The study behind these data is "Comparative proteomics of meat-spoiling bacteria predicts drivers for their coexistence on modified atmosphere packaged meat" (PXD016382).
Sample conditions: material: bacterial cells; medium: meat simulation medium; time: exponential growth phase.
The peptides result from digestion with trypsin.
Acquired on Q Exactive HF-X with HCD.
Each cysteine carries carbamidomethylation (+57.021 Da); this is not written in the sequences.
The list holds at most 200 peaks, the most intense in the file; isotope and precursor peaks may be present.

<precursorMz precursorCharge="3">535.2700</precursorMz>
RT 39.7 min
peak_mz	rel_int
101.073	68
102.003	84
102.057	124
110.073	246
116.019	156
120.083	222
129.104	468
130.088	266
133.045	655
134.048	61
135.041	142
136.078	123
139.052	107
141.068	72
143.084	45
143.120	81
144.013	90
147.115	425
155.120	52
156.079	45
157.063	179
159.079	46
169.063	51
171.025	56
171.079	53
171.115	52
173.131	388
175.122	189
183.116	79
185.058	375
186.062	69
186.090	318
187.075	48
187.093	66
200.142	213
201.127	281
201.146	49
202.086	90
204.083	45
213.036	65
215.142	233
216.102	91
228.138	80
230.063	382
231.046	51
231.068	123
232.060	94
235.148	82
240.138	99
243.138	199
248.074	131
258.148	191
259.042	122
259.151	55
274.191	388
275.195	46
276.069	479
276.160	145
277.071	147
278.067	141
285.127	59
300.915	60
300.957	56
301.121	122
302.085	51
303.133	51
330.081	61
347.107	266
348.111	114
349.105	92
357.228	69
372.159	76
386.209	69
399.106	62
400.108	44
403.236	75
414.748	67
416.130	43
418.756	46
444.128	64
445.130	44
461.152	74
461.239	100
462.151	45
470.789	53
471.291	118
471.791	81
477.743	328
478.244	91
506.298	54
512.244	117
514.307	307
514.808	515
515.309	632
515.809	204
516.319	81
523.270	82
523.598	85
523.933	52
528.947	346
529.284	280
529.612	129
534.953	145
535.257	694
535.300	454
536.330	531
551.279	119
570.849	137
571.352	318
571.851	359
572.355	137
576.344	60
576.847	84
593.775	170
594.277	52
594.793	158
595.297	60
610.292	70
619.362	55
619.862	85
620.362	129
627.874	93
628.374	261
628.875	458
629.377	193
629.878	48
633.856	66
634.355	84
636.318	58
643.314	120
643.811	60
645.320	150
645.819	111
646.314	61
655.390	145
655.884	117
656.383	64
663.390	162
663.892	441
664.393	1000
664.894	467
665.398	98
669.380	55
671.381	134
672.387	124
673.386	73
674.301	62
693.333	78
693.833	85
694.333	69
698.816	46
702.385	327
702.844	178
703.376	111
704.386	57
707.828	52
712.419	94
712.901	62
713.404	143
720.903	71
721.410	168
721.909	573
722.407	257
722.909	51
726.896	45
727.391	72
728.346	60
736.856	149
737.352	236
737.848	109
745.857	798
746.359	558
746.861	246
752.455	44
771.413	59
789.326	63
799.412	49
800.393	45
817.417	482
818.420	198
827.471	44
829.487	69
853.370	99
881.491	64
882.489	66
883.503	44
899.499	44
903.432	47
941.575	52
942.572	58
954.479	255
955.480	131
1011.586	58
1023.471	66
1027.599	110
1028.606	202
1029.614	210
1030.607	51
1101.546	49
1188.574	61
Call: ISNTSFHN[+0.9840]GEIEVR (very strong)
PTMs: deamidation on N8; Theoretical neutral mass: 1602.7638 Da; Precursor mass error: +15.2 ppm; Explained intensity: 23%; Bonds covered: 12 of 13; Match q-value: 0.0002; Source protein: 3-keto-disaccharide hydrolase domain-containing protein (CNY62_00800, A0A291KJ21); Position in protein: 40-53; Taxon: Brochothrix thermosphacta; Order not shown by the fragments: G9-E10
What each peak is: 102.057 immonium E; 110.073 immonium H; 120.083 immonium F; 173.131 a2; 175.122 y1; 183.116 b2-H2O; 201.127 b2; 274.191 y2; 275.195 y2 isotope; 303.133 int(SNT); 386.209 y3-NH3; 403.236 y3; 477.743 y8^2+; 478.244 y8^2+ isotope; 516.319 y4; 551.279 y9^2+; 594.793 y10^2+; 595.297 y10^2+ isotope; 636.318 y11-H2O^2+; 645.320 y11^2+; 645.819 y11^2+ isotope; 693.333 y12-H2O^2+; 693.833 y12-NH3^2+; 694.333 y12-NH3^2+ isotope; 702.385 y6; 736.856 y13-H2O^2+; 737.352 y13-NH3^2+; 737.848 y13-NH3^2+ isotope; 745.857 y13^2+; 746.359 y13^2+ isotope; 746.861 y13^2+ 2nd isotope; 799.412 y7-H2O; 800.393 y7-NH3; 817.417 y7; 818.420 y7 isotope; 954.479 y8; 955.480 y8 isotope; 1101.546 y9; 1188.574 y10